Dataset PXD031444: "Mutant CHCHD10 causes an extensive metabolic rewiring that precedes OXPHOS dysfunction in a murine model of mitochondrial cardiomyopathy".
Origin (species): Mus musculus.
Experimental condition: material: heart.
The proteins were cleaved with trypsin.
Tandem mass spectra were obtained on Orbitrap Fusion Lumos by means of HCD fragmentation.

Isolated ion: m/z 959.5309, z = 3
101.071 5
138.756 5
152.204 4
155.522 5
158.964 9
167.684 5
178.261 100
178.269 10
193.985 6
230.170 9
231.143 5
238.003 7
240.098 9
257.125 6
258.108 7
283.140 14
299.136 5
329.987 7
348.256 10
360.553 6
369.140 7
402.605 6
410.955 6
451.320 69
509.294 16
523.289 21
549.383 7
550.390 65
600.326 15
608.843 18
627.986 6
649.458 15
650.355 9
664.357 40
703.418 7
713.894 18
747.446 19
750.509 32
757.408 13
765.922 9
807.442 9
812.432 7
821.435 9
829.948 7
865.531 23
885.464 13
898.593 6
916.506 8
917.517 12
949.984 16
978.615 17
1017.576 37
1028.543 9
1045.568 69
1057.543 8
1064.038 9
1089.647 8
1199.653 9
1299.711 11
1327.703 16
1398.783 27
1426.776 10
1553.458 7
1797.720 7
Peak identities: 451.320 -> y1; 550.390 -> y2; 649.458 -> y3; 750.509 -> y4; 865.531 -> y5; 978.615 -> y6; 916.506 -> y14++; 747.446 -> b5; 917.517 -> b7; 1045.568 -> b8; 523.289 -> b8++; 1199.653 -> b10; 600.326 -> b10++; 1327.703 -> b11; 664.357 -> b11++; 1426.776 -> b12; 713.894 -> b12++; 757.408 -> b13++; 821.435 -> b14++; 885.464 -> b15++; 949.984 -> b16++; 1064.038 -> b18++; 1089.647 -> y7-H2O; 1028.543 -> b8-NH3; 812.432 -> b14-H2O++; 1017.576 -> a8; 1299.711 -> a11; 1398.783 -> a12; 240.098 -> int. QE-H2O; 257.125 -> int. QQ; 258.108 -> int. QE; 283.140 -> int. GQP; 299.136 -> int. P(+15.99)GQ; 101.071 -> imm Q
Assignment: (+304.21)-RGAGTP(+15.99)GQPGQVSQQELDTVVK(+304.21)
How sure: 75%